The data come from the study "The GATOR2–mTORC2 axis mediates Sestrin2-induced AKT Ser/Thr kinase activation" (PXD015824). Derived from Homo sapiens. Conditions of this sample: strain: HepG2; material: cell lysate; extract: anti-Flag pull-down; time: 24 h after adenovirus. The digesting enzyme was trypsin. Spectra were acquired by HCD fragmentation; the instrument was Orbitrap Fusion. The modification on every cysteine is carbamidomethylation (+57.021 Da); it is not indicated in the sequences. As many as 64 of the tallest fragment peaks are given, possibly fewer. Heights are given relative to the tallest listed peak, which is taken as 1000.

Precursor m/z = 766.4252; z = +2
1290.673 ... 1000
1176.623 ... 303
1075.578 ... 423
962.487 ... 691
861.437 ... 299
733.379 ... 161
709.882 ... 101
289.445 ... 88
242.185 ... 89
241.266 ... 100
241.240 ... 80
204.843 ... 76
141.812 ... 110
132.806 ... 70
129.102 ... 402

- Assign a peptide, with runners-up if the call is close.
  LKNTLTQTTENLR
ID confidence: 99%

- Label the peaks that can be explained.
  242.19: b(2)
709.88: y(12)++
733.38: y(6)
861.44: y(7)
962.49: y(8)
1075.58: y(9)
1176.62: y(10)
1290.67: y(11)

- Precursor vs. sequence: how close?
  m/z (calc) = 766.4256; error = -0.5 ppm.

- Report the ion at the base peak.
  The identity of the m/z 1290.673 peak is y(11): the last 11 residues (NTLTQTTENLR), charge 1+.

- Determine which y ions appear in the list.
  y6, y7, y8, y9, y10, y11 and y12.

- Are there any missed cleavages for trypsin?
  Missed after K2; count 1.